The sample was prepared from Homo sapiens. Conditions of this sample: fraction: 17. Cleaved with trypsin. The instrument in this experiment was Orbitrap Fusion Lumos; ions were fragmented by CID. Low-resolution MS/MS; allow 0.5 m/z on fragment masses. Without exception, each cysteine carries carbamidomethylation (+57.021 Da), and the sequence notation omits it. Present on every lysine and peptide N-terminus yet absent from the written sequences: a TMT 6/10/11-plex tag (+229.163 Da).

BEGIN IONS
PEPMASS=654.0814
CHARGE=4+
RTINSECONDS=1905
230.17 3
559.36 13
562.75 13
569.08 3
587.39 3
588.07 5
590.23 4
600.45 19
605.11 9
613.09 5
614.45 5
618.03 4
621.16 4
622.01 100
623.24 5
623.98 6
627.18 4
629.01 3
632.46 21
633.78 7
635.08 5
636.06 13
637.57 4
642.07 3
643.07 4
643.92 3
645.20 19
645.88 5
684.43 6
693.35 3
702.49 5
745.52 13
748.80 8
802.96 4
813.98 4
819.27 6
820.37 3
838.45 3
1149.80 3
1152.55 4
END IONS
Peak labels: 702.49 [y4]; 623.98 [y8 2+]; 745.52 [y10 2+]; 802.96 [y11 2+]; 838.45 [y12 2+]; 562.75 [b8 2+]; 748.80 [b11 2+]; 587.39 [y3-H2O]; 632.46 [b3-H2O]; 622.01 [a3]; 559.36 [y7 2+ or y12 3+]; 605.11 [b13 3+ or y3]
Top hit: RYTNSSADNEECRVPTQK (0.90)
Mods: only the fixed ones
Calculated monoisotopic mass: 2612.3019 Da
Share of listed intensity explained: 56%
Backbone bonds with an ion: 6 of 17
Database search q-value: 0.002
From protein: Teneurin-3 (TENM3, Q9P273)
Protein's organism: Homo sapiens
Residues the ladder does not order: R1-S6, N9-E10, C12-V14, P15-K18